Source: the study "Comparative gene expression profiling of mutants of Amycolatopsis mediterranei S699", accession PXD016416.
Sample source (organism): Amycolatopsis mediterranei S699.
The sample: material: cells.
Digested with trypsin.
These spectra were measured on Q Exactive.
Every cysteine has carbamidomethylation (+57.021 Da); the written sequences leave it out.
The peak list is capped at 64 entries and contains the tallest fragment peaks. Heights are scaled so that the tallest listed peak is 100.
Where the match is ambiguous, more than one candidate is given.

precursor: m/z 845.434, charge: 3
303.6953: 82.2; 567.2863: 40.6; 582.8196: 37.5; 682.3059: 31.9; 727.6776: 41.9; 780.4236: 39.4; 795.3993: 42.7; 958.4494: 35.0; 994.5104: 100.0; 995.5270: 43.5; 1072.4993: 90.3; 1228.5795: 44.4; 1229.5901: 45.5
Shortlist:
1. APQAGELLVDVAAAGVNYIDTYQR	probable
Modifications: none | Elemental formula: C112H176N30O37 | Theoretical neutral mass: 2533.2813 Da | Intensity explained: 70% | Bonds covered: 8 of 23 | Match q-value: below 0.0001 | Protein's organism: Amycolatopsis mediterranei | Observed mass: 2533.280 Da | Order not fixed by the main ion series: A1-L8, V9-D10, V11-A14, G15-V16, T21-R24
Peak identities: 567.2863 = y4; 682.3059 = y5; 795.3993 = y6; 958.4494 = y7; 1072.4993 = y8; 1228.5795 = y10; 780.4236 = b8; 994.5104 = b10; 1229.5901 = y10 M+1